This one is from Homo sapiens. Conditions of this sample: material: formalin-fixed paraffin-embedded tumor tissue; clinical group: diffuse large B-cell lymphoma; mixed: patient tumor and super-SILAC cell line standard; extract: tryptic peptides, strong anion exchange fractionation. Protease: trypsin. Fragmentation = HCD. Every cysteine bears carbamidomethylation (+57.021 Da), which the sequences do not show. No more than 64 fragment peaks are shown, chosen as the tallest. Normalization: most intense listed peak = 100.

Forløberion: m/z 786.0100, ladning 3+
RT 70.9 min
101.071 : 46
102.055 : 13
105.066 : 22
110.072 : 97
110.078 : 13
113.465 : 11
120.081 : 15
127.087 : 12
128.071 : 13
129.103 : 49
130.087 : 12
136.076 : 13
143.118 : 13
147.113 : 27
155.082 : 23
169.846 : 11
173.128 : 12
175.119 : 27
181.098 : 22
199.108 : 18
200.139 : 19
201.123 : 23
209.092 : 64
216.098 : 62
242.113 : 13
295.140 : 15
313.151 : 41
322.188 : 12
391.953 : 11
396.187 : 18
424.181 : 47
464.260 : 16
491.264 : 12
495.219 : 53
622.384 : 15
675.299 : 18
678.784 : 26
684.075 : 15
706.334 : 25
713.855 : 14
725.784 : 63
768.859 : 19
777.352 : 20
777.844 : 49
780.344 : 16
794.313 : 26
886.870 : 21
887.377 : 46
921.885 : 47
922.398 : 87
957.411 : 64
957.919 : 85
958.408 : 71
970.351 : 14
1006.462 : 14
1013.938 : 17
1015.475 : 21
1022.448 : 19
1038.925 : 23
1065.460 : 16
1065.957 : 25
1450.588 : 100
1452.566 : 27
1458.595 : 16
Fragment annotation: 175.12 y1 +R, 706.33 y6, 1450.59 y12, 725.78 y12^2+, 794.31 y13^2+ +H, 921.89 y16^2+ +AAI, 957.41 y17^2+ +A, 209.09 b2-H2O, 424.18 b4-H2O, 495.22 b5-H2O, 102.06 a1, 199.11 a2, 295.14 int(PSQ-H2O), 313.15 int(PSQ), 101.07 imm Q, 110.07 imm H, 957.92 y17^2+ iso1
ID: EPSQAAAIHPDNCEESEVSER isolated at M+1 [0.90]
Molecular formula: C94H147N29O40S; Bond coverage: 6 of 20; Protein's organism: Homo sapiens